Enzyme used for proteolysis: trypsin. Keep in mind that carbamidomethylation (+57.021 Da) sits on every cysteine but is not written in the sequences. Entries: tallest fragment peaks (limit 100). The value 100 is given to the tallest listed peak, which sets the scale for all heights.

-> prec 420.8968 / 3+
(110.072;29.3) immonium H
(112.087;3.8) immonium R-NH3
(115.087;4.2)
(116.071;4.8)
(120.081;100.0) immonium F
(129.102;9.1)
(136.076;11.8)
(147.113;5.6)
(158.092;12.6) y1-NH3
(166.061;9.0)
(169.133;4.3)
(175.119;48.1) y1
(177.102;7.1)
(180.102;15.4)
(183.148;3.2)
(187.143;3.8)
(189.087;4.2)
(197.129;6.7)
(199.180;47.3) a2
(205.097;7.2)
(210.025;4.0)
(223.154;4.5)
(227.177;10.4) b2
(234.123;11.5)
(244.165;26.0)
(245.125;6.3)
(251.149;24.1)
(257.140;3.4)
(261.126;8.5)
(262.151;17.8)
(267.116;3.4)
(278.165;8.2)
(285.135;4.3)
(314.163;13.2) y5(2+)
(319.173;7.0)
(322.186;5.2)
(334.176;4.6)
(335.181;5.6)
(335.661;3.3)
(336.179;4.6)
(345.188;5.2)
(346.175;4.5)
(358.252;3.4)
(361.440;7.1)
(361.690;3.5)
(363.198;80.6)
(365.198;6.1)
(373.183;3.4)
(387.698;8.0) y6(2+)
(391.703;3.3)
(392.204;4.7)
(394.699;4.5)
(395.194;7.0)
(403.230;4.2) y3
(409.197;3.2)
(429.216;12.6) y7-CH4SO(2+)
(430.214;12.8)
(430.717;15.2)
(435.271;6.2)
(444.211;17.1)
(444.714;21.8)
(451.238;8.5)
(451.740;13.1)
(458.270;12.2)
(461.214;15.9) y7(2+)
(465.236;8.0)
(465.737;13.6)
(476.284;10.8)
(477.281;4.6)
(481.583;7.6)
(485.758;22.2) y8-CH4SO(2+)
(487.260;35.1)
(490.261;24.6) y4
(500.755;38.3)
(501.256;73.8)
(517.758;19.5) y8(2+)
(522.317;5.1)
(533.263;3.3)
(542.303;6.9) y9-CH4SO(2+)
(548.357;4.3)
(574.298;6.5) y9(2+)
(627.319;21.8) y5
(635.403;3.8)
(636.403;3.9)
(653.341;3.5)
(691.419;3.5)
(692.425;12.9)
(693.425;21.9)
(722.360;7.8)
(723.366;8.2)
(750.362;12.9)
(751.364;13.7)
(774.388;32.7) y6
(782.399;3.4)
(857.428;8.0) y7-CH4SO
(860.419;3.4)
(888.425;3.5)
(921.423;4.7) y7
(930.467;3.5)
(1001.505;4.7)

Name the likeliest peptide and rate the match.
LLLM[Oxidation]FHSLDR
Confidence: 99%

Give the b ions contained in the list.
b2.

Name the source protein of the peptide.
Mitochondrial adenyl nucleotide antiporter SLC25A23 (Slc25a23, Q6GQS1), residues 81 to 90.

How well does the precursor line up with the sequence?
The calculated value is m/z 420.8972, and the resulting error is -0.8 ppm.